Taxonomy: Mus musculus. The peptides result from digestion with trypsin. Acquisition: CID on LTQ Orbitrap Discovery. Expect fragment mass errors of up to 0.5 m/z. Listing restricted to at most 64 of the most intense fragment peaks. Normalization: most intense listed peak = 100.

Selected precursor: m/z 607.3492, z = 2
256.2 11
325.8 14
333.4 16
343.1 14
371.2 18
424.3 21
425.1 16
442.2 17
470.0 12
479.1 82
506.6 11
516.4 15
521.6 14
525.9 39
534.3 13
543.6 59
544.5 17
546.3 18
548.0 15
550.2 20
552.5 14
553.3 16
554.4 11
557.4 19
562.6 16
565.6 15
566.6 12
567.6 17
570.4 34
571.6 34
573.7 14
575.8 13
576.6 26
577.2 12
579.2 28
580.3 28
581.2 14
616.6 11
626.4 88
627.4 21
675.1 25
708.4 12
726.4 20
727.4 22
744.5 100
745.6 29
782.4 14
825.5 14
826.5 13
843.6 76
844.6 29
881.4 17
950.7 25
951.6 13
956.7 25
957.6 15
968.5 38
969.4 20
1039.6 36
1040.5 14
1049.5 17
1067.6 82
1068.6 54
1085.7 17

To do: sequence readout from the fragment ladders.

Converting the precursor at m/z 607.3492 (2+) to neutral mass gives 1212.684 Da.

From the C-terminus, the y series, with water plus one proton (19.018) as its origin:
y? 333.4: +314.4 = tentatively K/Q + W, order unknown
y? 744.5: +411.1 = a gap, left open
y? 843.6: +99.1 = V
y? 956.7: +113.1 = L/I
y? 1085.7: +129.0 = E
Final y -> MH+: 128.0 = A with the terminal +57.02

b ions, from the N-terminus, starting at a proton (1.007):
b? 371.2: +370.2 = a gap, left open
b? 626.4: +255.2 = tentatively R + V, order unknown
b? 968.5: +342.1 = tentatively R + W, order unknown
b? 1067.6: +99.1 = V
How far from the last b ion to MH+ minus water? 128.1 = K/Q

Across the two ladders, b 626.4 to the complement of y 744.5: 156.2 = R
Across the two ladders, b 626.4 to the complement of y 333.4: 254.9 = tentatively R + V, order unknown
Across the two ladders, b 968.5 to the complement of y 333.4: 87.2 = S

Combined: (cam)-AELVR[254.9]SV(K/Q). These steps give only the mass of each gap. I and L are not distinguished.

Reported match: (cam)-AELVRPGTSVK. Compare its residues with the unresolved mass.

254.9 Da is PGT, whose residues add up to 255.122.
Whole peptide: calculated 1212.683 Da, measured 1212.684.

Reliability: 90%
Labelled peaks: 333.4 is y3 | 744.5 is y7 | 843.6 is y8 | 956.7 is y9 | 479.1 is y9++ | 1085.7 is y10 | 543.6 is y10++ | 371.2 is b3 | 626.4 is b5 | 968.5 is b9 | 1067.6 is b10 | 727.4 is y7-NH3 | 825.5 is y8-H2O | 627.4 is b5 M+1 | 745.6 is y7 M+1 | 844.6 is y8 M+1 | 957.6 is y9 M+1 | 969.4 is b9 M+1 | 1068.6 is b10 M+1